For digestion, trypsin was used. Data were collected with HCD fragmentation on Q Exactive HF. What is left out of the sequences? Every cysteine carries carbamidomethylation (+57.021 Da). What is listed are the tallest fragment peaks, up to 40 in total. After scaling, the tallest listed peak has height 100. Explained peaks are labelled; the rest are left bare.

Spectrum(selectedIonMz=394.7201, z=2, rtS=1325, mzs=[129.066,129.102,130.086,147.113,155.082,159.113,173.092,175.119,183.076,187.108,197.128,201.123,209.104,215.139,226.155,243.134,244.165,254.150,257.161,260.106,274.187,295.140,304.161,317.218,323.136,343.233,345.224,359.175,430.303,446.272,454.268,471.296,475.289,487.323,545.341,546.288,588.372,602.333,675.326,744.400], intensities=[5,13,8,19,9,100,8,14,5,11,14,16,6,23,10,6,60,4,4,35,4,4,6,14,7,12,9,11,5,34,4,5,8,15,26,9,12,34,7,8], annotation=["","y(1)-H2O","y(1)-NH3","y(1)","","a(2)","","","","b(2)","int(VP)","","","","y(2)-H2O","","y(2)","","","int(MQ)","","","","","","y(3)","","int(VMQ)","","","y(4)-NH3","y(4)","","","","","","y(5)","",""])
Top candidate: SVMQVPK, confident
Molecular formula: C34H61N9O10S
Monoisotopic mass: 787.4262 Da
Share of listed intensity explained: 56%
Neutral mass: 787.426 Da